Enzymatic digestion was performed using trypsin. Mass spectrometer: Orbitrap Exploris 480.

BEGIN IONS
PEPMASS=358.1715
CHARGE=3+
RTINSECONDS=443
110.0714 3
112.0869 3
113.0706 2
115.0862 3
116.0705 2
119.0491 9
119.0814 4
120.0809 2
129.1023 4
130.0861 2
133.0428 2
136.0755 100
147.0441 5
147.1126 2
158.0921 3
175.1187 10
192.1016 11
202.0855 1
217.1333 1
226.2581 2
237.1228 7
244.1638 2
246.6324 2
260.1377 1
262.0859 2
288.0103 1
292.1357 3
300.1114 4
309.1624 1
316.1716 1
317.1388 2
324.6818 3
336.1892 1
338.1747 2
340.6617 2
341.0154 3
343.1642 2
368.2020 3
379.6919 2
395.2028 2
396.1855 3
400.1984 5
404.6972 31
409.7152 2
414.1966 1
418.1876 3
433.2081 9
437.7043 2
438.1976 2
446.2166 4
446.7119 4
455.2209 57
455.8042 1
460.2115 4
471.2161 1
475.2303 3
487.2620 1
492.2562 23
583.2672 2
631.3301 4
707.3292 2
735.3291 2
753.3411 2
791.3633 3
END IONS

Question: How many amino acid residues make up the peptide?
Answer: Residues: 8.

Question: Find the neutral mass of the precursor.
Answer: Multiplying (m/z − 1.00728) by 3 gives a neutral mass of 1071.493 Da.

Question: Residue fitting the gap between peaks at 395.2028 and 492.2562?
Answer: The two peaks differ by 97.0534; this matches proline (P), residue mass 97.0528.

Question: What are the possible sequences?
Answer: YTC[Carbamidomethyl]RPGYR
How sure: 99%
Could also be: none in contention

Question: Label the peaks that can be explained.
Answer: 136.0755 immonium Y, 455.2209 y7++, 404.6972 y6++, 492.2562 y4, 175.1187 y1, 237.1228 a2, 631.3301 y5-NH3, 446.7119 y7-NH3++, 446.2166 y7-H2O++, 324.6818 y5++, 418.1876 internal-TC[Carbamidomethyl]R, 112.0869 immonium R-NH3, 396.1855 y6-NH3++, 791.3633 y6-NH3, 475.2303 y4-NH3, 158.0921 y1-NH3, 262.0859 internal-TC[Carbamidomethyl], 133.0428 immonium C(cam), 395.2028 y3, 735.3291 b6, 707.3292 a6, 246.6324 y4++, 317.1388 internal-C[Carbamidomethyl]R, 316.1716 y5-NH3++, 471.2161 internal-C[Carbamidomethyl]RPG